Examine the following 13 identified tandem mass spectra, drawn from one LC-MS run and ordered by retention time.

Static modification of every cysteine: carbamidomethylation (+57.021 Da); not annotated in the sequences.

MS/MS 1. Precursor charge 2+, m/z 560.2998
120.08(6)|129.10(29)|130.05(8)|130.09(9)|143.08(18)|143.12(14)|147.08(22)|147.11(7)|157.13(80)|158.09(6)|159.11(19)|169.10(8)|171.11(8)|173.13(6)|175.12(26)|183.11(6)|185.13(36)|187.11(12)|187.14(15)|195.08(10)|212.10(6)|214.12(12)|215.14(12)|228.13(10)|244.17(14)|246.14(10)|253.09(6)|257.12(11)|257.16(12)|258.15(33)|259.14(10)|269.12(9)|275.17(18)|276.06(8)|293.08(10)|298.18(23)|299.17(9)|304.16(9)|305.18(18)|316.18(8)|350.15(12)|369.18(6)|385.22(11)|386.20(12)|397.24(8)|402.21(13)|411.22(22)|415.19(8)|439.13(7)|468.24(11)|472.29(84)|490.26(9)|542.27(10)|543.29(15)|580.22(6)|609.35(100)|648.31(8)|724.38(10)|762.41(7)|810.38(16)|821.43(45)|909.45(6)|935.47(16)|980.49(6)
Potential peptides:
#1 ALNPDHPVTR, probability 0.99
Molecular formula: C48H78N16O15; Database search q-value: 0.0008
Assignments:
| m/z | ion |
|---|---|
| 175.12 | y1 |
| 472.29 | y4 |
| 609.35 | y5 |
| 305.18 | y5^2 |
| 724.38 | y6 |
| 821.43 | y7 |
| 411.22 | y7^2 |
| 935.47 | y8 |
| 468.24 | y8^2 |
| 185.13 | b2 |
| 299.17 | b3 |
| 648.31 | b6 |
| 158.09 | y1-NH3 |
| 402.21 | y7-H2O^2 |
| 157.13 | a2 |
| 212.10 | internal NP |
| 228.13 | internal LN |
| 253.09 | internal DH |
| 298.18 | internal PVT |
| 350.15 | internal PDH |

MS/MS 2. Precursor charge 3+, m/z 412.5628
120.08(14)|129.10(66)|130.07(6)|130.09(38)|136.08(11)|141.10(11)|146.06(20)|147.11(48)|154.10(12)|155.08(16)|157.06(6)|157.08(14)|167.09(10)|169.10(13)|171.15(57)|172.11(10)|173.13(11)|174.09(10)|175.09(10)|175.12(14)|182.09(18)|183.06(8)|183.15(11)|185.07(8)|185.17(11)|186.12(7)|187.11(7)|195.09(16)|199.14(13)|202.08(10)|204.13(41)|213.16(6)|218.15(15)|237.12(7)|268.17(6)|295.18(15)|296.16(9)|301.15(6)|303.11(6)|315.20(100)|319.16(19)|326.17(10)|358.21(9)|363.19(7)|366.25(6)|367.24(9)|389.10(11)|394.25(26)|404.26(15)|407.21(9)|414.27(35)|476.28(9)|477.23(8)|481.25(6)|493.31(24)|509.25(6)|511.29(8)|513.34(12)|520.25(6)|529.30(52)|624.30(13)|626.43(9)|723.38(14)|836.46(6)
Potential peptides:
#1 VVNSLGHPIDGK, probability 0.99
Molecular formula: C54H90N16O17; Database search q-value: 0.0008
Assignments:
| m/z | ion |
|---|---|
| 147.11 | y1 |
| 204.13 | y2 |
| 319.16 | y3 |
| 529.30 | y5 |
| 723.38 | y7 |
| 836.46 | y8 |
| 199.14 | b2 |
| 129.10 | y1-H2O |
| 130.09 | y1-NH3 |
| 186.12 | y2-H2O |
| 187.11 | y2-NH3 |
| 301.15 | y3-H2O |
| 511.29 | y5-H2O |
| 295.18 | b3-H2O |
| 296.16 | b3-NH3 |
| 171.15 | a2 |
| 326.17 | internal PID |

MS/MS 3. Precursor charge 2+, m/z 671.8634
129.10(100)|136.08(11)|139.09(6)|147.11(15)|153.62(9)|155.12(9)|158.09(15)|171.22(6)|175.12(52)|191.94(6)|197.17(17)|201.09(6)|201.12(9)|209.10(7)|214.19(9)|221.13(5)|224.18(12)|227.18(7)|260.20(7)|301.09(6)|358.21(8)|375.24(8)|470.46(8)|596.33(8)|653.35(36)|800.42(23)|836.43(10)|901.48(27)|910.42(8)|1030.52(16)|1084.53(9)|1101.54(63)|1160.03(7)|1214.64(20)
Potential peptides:
#1 KIAETFGGGGHLR, probability 0.99
Molecular formula: C59H95N19O17; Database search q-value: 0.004
Assignments:
| m/z | ion |
|---|---|
| 175.12 | y1 |
| 596.33 | y6 |
| 653.35 | y7 |
| 800.42 | y8 |
| 901.48 | y9 |
| 1030.52 | y10 |
| 1101.54 | y11 |
| 1214.64 | y12 |
| 158.09 | y1-NH3 |
| 1084.53 | y11-NH3 |
| 224.18 | b2-H2O |
| 214.19 | a2 |
| 201.09 | internal AE |

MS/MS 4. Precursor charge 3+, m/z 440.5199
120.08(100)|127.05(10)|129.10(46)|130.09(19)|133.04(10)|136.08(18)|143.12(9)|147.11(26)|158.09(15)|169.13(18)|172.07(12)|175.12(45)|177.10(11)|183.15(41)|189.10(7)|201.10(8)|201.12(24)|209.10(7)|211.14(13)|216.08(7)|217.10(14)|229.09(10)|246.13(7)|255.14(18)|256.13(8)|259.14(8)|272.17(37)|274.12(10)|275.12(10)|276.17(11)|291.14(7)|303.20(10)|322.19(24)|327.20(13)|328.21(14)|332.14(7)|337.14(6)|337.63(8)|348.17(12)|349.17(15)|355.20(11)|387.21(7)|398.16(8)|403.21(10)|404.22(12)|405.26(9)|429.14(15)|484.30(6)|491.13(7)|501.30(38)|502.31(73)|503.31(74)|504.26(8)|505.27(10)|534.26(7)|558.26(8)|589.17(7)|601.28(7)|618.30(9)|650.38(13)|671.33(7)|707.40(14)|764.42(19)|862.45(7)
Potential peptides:
#1 CMHCINTMPR, probability 0.99
Molecular formula: C51H86N18O15S4; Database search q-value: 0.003
Assignments:
| m/z | ion |
|---|---|
| 175.12 | y1 |
| 272.17 | y2 |
| 403.21 | y3 |
| 504.26 | y4 |
| 618.30 | y5 |
| 429.14 | b3 |
| 589.17 | b4 |
| 158.09 | y1-NH3 |
| 255.14 | y2-NH3 |
| 601.28 | y5-NH3 |
| 133.04 | a1 |

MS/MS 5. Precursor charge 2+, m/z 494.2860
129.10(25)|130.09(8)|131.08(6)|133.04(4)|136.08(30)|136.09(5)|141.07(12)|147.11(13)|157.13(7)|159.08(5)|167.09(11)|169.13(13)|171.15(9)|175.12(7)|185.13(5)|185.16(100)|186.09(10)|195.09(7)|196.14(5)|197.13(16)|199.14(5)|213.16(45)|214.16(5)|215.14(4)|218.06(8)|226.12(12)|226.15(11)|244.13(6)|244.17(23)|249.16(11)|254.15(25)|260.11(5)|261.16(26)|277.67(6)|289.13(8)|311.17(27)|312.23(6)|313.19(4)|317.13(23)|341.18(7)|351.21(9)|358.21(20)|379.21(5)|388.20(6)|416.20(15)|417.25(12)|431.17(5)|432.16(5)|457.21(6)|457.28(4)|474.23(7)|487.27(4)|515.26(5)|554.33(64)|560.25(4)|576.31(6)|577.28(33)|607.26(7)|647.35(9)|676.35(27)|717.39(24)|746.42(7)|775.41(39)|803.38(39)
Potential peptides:
#1 VIVVCGVNK, probability 0.99
Molecular formula: C43H78N12O12S; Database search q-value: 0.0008
Assignments:
| m/z | ion |
|---|---|
| 147.11 | y1 |
| 261.16 | y2 |
| 417.25 | y4 |
| 577.28 | y5 |
| 676.35 | y6 |
| 775.41 | y7 |
| 213.16 | b2 |
| 312.23 | b3 |
| 129.10 | y1-H2O |
| 130.09 | y1-NH3 |
| 244.13 | y2-NH3 |
| 560.25 | y5-NH3 |
| 185.16 | a2 |
| 317.13 | internal VCG |
| 416.20 | internal VVCG |
| 431.17 | internal CGVN |
| 133.04 | immonium C(cam) |

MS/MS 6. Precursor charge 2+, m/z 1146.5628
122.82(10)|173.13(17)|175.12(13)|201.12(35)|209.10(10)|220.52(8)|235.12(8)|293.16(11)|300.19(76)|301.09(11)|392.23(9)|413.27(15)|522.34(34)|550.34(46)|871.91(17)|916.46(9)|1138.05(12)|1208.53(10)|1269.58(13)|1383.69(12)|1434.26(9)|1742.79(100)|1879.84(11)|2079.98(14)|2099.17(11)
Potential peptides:
#1 SLVIHPSSTTHSELNEEQQR, probability 0.90
Molecular formula: C95H154N30O36; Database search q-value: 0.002
Assignments:
| m/z | ion |
|---|---|
| 175.12 | y1 |
| 916.46 | y7 |
| 1269.58 | y10 |
| 1742.79 | y15 |
| 871.91 | y15^2 |
| 1879.84 | y16 |
| 201.12 | b2 |
| 300.19 | b3 |
| 413.27 | b4 |
| 550.34 | b5 |
| 173.13 | a2 |
| 522.34 | a5 |
| 1138.05 | p-NH3^2 |
| 235.12 | internal HP |

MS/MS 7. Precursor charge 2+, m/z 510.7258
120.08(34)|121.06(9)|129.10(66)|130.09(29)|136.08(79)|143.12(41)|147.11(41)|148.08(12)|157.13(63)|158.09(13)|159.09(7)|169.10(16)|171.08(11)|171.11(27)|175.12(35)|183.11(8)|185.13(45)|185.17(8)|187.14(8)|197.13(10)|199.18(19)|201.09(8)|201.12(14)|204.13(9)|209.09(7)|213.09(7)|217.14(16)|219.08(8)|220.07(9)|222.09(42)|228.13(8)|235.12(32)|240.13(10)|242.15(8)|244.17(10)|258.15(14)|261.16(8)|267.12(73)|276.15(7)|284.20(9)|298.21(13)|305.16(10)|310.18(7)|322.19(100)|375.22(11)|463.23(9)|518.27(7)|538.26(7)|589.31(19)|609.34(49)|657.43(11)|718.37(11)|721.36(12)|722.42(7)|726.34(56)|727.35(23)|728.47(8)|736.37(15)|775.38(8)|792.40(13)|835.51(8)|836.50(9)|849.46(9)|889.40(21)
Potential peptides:
#1 MYSTTDFR, probability 0.98
Molecular formula: C44H65N11O15S; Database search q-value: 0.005
Assignments:
| m/z | ion |
|---|---|
| 175.12 | y1 |
| 322.19 | y2 |
| 538.26 | y4 |
| 726.34 | y6 |
| 889.40 | y7 |
| 158.09 | y1-NH3 |
| 305.16 | y2-NH3 |
| 267.12 | a2 |
| 120.08 | immonium F |
| 136.08 | immonium Y |

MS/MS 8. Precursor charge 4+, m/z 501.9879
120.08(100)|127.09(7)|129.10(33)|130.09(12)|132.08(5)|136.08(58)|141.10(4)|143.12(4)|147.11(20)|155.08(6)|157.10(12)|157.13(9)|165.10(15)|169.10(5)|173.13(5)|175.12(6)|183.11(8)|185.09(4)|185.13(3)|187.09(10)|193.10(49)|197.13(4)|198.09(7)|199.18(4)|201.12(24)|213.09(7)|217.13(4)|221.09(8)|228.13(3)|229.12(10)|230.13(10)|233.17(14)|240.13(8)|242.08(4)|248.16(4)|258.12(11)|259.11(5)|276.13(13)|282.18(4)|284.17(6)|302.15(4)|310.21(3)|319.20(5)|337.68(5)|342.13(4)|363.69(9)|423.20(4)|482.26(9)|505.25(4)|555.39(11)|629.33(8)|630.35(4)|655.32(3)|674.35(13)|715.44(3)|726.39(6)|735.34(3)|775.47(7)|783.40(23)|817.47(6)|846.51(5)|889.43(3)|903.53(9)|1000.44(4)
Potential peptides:
#1 FQFIPDEKETDNQEHK, probability 0.90
Molecular formula: C88H129N23O31; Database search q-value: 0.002
Assignments:
| m/z | ion |
|---|---|
| 147.11 | y1 |
| 284.17 | y2 |
| 655.32 | y5 |
| 1000.44 | y8 |
| 735.34 | y12^2 |
| 276.13 | b2 |
| 423.20 | b3 |
| 129.10 | y1-H2O |
| 130.09 | y1-NH3 |
| 258.12 | b2-H2O |
| 259.11 | b2-NH3 |
| 342.13 | internal PDE |
| 120.08 | immonium F |

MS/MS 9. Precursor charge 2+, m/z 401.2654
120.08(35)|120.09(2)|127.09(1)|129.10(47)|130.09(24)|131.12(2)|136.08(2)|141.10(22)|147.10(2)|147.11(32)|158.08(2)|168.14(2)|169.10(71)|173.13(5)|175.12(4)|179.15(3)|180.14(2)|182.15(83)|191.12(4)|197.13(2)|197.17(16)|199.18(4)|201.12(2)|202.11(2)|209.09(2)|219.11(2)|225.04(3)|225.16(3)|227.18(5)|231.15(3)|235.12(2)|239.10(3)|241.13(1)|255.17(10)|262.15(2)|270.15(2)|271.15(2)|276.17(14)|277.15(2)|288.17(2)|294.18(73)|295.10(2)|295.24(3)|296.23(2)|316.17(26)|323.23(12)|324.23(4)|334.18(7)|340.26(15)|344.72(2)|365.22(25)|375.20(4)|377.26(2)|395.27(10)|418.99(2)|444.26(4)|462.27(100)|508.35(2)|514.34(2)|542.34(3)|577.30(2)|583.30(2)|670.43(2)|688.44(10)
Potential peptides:
#1 ILIPAFK, probability 0.99
Molecular formula: C41H68N8O8; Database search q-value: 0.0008
Assignments:
| m/z | ion |
|---|---|
| 147.11 | y1 |
| 294.18 | y2 |
| 365.22 | y3 |
| 462.27 | y4 |
| 688.44 | y6 |
| 344.72 | y6^2 |
| 227.18 | b2 |
| 340.26 | b3 |
| 508.35 | b5 |
| 129.10 | y1-H2O |
| 130.09 | y1-NH3 |
| 276.17 | y2-H2O |
| 277.15 | y2-NH3 |
| 444.26 | y4-H2O |
| 199.18 | a2 |
| 141.10 | internal PA-CO |
| 169.10 | internal PA |
| 191.12 | internal AF-CO |
| 219.11 | internal AF |
| 316.17 | internal PAF |
| 395.27 | internal LIPA |
| 120.08 | immonium F |

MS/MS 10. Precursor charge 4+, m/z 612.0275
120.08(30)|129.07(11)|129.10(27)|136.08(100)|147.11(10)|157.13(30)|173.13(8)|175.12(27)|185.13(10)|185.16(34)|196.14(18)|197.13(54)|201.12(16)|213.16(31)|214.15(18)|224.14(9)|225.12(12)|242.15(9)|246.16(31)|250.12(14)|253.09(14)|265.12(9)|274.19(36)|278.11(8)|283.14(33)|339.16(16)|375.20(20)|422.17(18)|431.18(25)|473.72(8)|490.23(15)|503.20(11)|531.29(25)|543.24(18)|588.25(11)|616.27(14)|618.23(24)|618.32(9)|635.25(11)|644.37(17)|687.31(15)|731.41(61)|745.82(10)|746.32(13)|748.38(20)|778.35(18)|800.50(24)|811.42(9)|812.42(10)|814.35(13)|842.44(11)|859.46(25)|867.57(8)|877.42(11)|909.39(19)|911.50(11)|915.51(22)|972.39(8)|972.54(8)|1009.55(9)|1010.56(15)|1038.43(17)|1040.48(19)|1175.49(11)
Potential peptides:
#1 QLNYDAIHDTVHEMCKDEAR, probability 0.99
Molecular formula: C101H157N31O36S2; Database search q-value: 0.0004
Assignments:
| m/z | ion |
|---|---|
| 175.12 | y1 |
| 246.16 | y2 |
| 375.20 | y3 |
| 490.23 | y4 |
| 618.32 | y5 |
| 778.35 | y6 |
| 909.39 | y7 |
| 1038.43 | y8 |
| 1175.49 | y9 |
| 588.25 | y9^2 |
| 745.82 | y12^2 |
| 814.35 | y13^2 |
| 543.24 | y13^3 |
| 242.15 | b2 |
| 224.14 | b2-H2O |
| 225.12 | b2-NH3 |
| 339.16 | b3-NH3 |
| 616.27 | b5-H2O |
| 687.31 | b6-H2O |
| 214.15 | a2 |
| 136.08 | immonium Y |
| 746.32 | y12^2 iso1 |

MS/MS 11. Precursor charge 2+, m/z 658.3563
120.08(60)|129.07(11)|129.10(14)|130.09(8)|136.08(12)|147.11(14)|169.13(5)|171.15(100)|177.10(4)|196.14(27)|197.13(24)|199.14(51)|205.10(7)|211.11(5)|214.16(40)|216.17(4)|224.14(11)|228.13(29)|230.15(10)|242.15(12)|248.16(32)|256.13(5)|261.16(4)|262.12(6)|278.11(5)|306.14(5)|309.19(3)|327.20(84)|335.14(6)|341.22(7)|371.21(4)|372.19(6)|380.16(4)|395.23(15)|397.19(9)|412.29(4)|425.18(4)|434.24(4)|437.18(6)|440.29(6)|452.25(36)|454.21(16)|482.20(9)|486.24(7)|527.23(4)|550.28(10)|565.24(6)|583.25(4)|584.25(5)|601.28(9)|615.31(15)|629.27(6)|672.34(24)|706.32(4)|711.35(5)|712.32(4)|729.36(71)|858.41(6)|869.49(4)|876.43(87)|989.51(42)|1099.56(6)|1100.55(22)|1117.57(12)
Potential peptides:
#1 VVQIFGGYGFTK, probability 0.99
Molecular formula: C64H94N14O16; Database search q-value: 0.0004
Assignments:
| m/z | ion |
|---|---|
| 147.11 | y1 |
| 248.16 | y2 |
| 395.23 | y3 |
| 452.25 | y4 |
| 615.31 | y5 |
| 672.34 | y6 |
| 729.36 | y7 |
| 876.43 | y8 |
| 989.51 | y9 |
| 1117.57 | y10 |
| 199.14 | b2 |
| 327.20 | b3 |
| 440.29 | b4 |
| 129.10 | y1-H2O |
| 130.09 | y1-NH3 |
| 230.15 | y2-H2O |
| 434.24 | y4-H2O |
| 711.35 | y7-H2O |
| 858.41 | y8-H2O |
| 1099.56 | y10-H2O |
| 1100.55 | y10-NH3 |
| 550.28 | y10-H2O^2 |
| 309.19 | b3-H2O |
| 171.15 | a2 |
| 412.29 | a4 |
| 177.10 | internal FG-CO |
| 205.10 | internal FG |
| 214.16 | internal QI-CO |
| 228.13 | internal VQ |
| 242.15 | internal QI |
| 261.16 | internal IF |
| 262.12 | internal FGG |
| 278.11 | internal GGY |
| 306.14 | internal GFT |
| 335.14 | internal GGYG |
| 341.22 | internal VQI |
| 425.18 | internal FGGY |
| 120.08 | immonium F |
| 136.08 | immonium Y |

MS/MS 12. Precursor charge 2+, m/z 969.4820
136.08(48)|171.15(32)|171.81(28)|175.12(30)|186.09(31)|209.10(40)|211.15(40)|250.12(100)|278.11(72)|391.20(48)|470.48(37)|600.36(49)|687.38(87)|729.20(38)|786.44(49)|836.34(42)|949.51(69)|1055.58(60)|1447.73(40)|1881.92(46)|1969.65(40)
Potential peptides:
#1 NYLTGPDDIYVSPSQIR, probability 0.90
Molecular formula: C86H132N22O29; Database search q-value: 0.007
Assignments:
| m/z | ion |
|---|---|
| 175.12 | y1 |
| 600.36 | y5 |
| 687.38 | y6 |
| 786.44 | y7 |
| 949.51 | y8 |
| 278.11 | b2 |
| 391.20 | b3 |
| 250.12 | a2 |
| 136.08 | immonium Y |

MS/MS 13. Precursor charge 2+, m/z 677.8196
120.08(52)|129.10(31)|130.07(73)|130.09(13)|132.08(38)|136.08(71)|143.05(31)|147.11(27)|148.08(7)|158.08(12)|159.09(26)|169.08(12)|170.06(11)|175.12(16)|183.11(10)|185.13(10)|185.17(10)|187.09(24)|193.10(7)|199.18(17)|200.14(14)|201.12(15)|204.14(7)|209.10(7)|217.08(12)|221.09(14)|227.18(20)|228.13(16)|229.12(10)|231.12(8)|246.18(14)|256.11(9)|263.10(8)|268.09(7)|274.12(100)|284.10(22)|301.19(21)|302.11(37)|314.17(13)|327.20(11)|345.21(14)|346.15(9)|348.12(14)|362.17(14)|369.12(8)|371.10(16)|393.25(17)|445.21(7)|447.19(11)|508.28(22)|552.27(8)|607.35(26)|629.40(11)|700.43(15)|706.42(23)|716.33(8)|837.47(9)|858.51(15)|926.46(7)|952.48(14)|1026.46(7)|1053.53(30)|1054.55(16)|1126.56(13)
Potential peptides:
#1 DWTDMVVDFVK, probability 0.99
Molecular formula: C62H91N13O19S; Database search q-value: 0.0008
Assignments:
| m/z | ion |
|---|---|
| 147.11 | y1 |
| 246.18 | y2 |
| 393.25 | y3 |
| 508.28 | y4 |
| 607.35 | y5 |
| 706.42 | y6 |
| 952.48 | y8 |
| 1053.53 | y9 |
| 302.11 | b2 |
| 129.10 | y1-H2O |
| 130.09 | y1-NH3 |
| 284.10 | b2-H2O |
| 274.12 | a2 |
| 314.17 | internal VVD |
| 346.15 | internal DMV |
| 348.12 | internal TDM |
| 362.17 | internal VDF |
| 445.21 | internal DMVV |
| 447.19 | internal TDMV |
| 120.08 | immonium F |
| 159.09 | immonium W |

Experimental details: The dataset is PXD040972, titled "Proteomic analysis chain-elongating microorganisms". Experimental condition: organism: Clostridium kluyveri-dominated enrichment culture; material: cell pellet; medium: mineral medium. Protein digestion was performed with trypsin. Measured on Q Exactive (HCD).